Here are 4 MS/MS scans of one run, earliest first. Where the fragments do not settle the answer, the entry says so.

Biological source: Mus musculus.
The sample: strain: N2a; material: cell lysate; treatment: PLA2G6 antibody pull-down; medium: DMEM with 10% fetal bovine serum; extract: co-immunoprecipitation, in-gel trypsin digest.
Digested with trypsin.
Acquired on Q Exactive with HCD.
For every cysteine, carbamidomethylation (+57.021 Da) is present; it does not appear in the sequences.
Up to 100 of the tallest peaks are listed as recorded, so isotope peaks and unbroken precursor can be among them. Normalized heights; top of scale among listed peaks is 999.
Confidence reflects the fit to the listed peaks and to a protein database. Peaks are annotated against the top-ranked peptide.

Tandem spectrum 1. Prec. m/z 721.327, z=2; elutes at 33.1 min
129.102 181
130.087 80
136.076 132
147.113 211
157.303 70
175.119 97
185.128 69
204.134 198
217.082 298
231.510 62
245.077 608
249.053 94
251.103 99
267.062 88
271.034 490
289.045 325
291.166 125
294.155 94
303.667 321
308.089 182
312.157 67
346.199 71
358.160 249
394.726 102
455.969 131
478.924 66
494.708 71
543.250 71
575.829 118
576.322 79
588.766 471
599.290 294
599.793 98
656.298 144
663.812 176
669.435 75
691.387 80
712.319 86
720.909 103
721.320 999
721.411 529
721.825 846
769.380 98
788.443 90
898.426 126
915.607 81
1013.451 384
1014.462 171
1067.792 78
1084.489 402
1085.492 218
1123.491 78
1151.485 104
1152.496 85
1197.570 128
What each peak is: no ion series assigned
Possible identities: not identified

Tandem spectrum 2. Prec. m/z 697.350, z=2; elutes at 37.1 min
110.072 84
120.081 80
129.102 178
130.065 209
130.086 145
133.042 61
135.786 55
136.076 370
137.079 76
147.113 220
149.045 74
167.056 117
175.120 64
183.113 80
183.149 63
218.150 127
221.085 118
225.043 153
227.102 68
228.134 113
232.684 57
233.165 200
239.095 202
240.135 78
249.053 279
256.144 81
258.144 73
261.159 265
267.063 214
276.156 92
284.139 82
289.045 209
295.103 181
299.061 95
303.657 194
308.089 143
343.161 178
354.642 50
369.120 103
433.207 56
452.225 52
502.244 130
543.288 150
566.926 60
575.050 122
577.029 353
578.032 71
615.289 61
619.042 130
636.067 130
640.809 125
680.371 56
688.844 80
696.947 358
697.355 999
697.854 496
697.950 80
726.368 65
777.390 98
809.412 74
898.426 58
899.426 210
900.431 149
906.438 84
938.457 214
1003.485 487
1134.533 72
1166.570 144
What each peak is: y1 +K (147.113), y2 +A (218.150), y7 (809.412), y8 +E (938.457), y10 +DL (1166.570), y11(2+) +N (640.809), b2 +LN (228.134), b3 +D (343.161), y1-H2O (129.102), y1-NH3 (130.086), parent-NH3(2+) (688.844), parent(2+) (697.355), parent(2+)+i (697.854)
Possible identities:
1) LNDLEEALQQAK and a sodium ion in place of a proton (+21.982 Da), position not fixed by the fragments (90%)

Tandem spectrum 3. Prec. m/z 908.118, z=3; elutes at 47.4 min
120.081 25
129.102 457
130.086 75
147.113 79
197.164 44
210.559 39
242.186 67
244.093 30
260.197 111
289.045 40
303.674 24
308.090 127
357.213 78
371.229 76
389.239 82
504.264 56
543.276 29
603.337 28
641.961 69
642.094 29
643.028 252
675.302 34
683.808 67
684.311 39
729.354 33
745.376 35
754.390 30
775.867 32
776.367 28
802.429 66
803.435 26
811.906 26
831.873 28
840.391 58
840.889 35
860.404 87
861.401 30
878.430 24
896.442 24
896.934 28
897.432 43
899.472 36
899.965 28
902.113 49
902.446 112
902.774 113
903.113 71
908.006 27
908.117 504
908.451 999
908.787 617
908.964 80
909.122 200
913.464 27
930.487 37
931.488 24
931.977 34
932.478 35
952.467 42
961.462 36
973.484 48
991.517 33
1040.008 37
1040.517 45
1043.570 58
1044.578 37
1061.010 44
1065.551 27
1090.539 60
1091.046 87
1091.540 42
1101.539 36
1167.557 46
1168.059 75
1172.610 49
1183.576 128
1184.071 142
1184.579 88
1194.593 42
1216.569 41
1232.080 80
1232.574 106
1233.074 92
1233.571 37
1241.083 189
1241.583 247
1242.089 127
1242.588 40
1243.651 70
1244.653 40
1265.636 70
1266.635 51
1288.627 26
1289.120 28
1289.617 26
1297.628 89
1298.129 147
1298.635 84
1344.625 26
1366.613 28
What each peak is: y1 +K (147.113), y2 +L (260.197), y3 +E (389.239), y4 +D (504.264), y5 +V (603.337), y7 +AQ (802.429), y8 +Q (930.487), y9 +L (1043.570), y10 +E(+21.98) (1194.593), y11 +A (1265.636), y16(2+) (931.977), y18(2+) +TD (1040.008), y19(2+) +T (1090.539), y21(2+) +GE (1183.576), y22(2+) +D (1241.083), y23(2+) +L (1297.628), b2 +KL (242.186), b3 +D (357.213), b5 +GE (543.276), b7 +TT (745.376), b8 +D (860.404), b9 +L (973.484), b10 +Q (1101.539), b11 +D (1216.569), b12 +Q (1344.625), b13(2+) +I (729.354), b15(2+) +AE(+21.98) (840.391), b21(2+) (1167.557), b22(2+) +E (1232.080), b23(2+) +L (1288.627), y1-H2O (129.102), y1-NH3 (130.086), y3-H2O (371.229), y8-NH3 (913.464), b15-NH3(2+) (831.873), parent-H2O(3+) (902.113), parent-NH3(3+) (902.446), parent(3+) (908.117), int(QD) (244.093), y7+i (803.435), b15(2+)+i (840.889), b8+i (861.401), parent-NH3(3+)+i (902.774), parent-NH3(3+)+2i (903.113), parent(3+)+i (908.451), parent(3+)+2i (908.787), parent(3+)+3i (909.122), y8+i (931.488), y16(2+)+i (932.478), y18(2+)+i (1040.517), y9+i (1044.578), y19(2+)+i (1091.046), y19(2+)+2i (1091.540), b21(2+)+i (1168.059), y21(2+)+i (1184.071), y21(2+)+2i (1184.579), b22(2+)+i (1232.574), b22(2+)+2i (1233.074), b22(2+)+3i (1233.571), y22(2+)+i (1241.583), y22(2+)+2i (1242.089), y22(2+)+3i (1242.588), y11+i (1266.635), b23(2+)+i (1289.120), b23(2+)+2i (1289.617), y23(2+)+i (1298.129), y23(2+)+2i (1298.635)
Possible identities:
1) KLDGETTDLQDQIAELQAQVDELK with a sodium ion in place of a proton (+21.982 Da) (unlocalised) (90%)

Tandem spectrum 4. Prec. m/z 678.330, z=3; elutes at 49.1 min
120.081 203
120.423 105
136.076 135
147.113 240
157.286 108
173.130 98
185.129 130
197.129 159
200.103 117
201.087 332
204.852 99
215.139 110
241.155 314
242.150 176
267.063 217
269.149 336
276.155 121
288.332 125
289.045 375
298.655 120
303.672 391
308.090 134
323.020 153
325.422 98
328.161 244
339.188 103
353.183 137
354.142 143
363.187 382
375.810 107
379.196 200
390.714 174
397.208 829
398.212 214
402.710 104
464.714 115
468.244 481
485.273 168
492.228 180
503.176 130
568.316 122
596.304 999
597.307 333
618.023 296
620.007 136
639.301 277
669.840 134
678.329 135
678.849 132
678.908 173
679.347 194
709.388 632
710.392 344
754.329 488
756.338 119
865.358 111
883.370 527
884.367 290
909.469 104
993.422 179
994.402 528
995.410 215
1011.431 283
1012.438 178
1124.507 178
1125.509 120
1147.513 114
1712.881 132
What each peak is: y1 +K (147.113), y2 +E (276.155), y3 +S (363.187), y4 +E (492.228), y5 +F (639.301), y6 +D (754.329), y7 +E (883.370), y8 +Q (1011.431), y9 +L (1124.507), b2 +(+26.02)-EL (269.149), b3 +Q (397.208), b4 +A (468.244), b5 +Q (596.304), b6 +I (709.388), b8 +AE (909.469), y7-H2O (865.358), y8-H2O (993.422), y8-NH3 (994.402), b3-H2O (379.196), a2 (241.155), parent(3+) (678.329), int(IA) (185.129), int(QA) (200.103), int(AE) (201.087), int(LQ) (242.150), int(QAQ) (328.161), F immonium (120.081), b3+i (398.212), b5+i (597.307), b6+i (710.392), y7+i (884.367), y8-NH3+i (995.410), y8+i (1012.438), y9+i (1125.509)
Possible identities:
1) (+26.02)-ELQAQIAELQEDFESEK (90%)
Residues the ladder does not order: E1-L2, A7-E8